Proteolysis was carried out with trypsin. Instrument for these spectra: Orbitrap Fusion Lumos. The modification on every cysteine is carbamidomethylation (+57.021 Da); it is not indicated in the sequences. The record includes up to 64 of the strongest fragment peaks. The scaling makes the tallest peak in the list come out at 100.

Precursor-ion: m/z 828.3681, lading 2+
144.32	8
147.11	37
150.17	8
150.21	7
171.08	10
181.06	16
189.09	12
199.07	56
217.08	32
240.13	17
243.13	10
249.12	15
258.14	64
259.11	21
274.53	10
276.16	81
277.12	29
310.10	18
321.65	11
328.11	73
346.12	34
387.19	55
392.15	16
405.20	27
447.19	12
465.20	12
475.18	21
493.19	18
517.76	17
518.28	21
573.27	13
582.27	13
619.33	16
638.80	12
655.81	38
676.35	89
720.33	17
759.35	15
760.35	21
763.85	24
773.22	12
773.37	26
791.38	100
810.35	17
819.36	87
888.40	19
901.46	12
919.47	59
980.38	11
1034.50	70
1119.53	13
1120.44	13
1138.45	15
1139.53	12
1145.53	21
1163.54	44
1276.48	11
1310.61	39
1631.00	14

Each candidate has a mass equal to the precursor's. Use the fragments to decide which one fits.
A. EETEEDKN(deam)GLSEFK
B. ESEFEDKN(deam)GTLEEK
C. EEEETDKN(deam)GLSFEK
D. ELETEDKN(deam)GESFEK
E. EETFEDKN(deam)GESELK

Answer: B
Matched b and y ions per candidate: 2 for A, 21 for B, 3 for C, 4 for D and 2 for E.

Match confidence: 99%
Ion assignments:
147.11  y1
189.09  a2
199.07  b2-H2O
217.08  b2
243.13  LE internal
249.12  EF-CO internal
258.14  y2-H2O
259.11  EF-H2O internal
276.16  y2
277.12  EF internal
328.11  b3-H2O
346.12  b3
387.19  y3-H2O
392.15  FED internal
405.20  y3
465.20  a4
475.18  b4-H2O
493.19  b4
517.76  y9 2+
518.28  y4
573.27  y10-H2O 2+
582.27  y10 2+
619.33  y5
655.81  y11 2+
676.35  y6
720.33  y12 2+
763.85  y13 2+
773.37  y7-H2O
791.38  y7
819.36  parent-H2O 2+
901.46  y8-H2O
919.47  y8
980.38  b8
1034.50  y9
1120.44  b10-H2O
1138.45  b10
1145.53  y10-H2O
1163.54  y10
1310.61  y11